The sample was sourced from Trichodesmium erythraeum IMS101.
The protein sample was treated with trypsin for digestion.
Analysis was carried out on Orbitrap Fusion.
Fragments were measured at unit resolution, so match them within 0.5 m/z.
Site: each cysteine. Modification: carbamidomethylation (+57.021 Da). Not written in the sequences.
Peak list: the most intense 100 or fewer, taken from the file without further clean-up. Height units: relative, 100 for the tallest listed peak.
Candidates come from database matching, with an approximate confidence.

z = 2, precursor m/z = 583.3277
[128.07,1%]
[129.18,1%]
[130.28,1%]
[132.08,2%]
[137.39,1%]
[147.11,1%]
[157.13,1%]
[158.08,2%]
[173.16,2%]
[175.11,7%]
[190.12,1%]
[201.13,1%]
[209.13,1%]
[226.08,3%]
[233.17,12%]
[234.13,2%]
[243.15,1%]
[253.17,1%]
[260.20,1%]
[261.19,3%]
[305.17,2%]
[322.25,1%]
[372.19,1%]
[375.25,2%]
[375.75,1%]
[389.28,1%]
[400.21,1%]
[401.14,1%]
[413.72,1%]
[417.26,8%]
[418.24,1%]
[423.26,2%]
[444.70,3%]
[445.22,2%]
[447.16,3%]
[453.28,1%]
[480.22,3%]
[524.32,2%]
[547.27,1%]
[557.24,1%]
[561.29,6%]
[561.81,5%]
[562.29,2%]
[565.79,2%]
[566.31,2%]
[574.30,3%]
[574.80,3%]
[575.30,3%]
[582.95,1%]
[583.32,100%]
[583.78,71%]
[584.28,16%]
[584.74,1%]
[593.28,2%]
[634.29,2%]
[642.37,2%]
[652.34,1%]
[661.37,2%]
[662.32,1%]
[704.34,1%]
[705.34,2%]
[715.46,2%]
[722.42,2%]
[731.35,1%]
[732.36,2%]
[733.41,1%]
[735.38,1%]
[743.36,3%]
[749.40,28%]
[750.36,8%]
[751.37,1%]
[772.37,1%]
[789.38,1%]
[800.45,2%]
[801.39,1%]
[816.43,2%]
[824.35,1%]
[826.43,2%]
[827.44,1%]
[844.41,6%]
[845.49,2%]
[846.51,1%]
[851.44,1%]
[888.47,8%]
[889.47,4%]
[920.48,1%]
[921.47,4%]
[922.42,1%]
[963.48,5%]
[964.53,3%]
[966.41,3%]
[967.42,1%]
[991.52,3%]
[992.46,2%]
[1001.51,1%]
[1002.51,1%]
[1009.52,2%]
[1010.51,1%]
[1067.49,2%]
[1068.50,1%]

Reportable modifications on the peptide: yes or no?
None to report.

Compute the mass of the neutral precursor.
1164.641 Da. Working: subtract the proton mass 1.00728 from the m/z, then multiply by 2.

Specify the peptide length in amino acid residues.
Residue count: 9.

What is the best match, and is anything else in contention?
FIRPQTTFR (99%)

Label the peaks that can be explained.
157.13 (y1-H2O) | 158.08 (y1-NH3) | 175.11 (y1) | 233.17 (a2) | 243.15 (b2-H2O) | 261.19 (b2) | 305.17 (y2-NH3) | 322.25 (y2) | 389.28 (a3) | 400.21 (b3-NH3) | 417.26 (b3) | 418.24 (b3 isotope) | 423.26 (y3) | 524.32 (y4) | 574.30 (precursor-H2O++) | 575.30 (precursor-NH3++) | 634.29 (y5-H2O) | 642.37 (b5) | 652.34 (y5) | 715.46 (a6) | 731.35 (y6-H2O) | 732.36 (y6-NH3) | 743.36 (b6) | 749.40 (y6) | 750.36 (y6 isotope) | 816.43 (a7) | 826.43 (b7-H2O) | 844.41 (b7) | 845.49 (b7 isotope) | 888.47 (y7-NH3) | 889.47 (y7-NH3 isotope) | 963.48 (a8) | 991.52 (b8) | 992.46 (b8 isotope) | 1001.51 (y8-NH3)

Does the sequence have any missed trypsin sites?
It has none.

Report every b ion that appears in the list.
b2, b3, b5, b6, b7 and b8.

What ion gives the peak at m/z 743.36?
The ion b6 gives the peak at m/z 743.36; it corresponds to the first 6 residues (FIRPQT), charge 1+.

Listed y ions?
y1, y2, y3, y4, y5 and y6.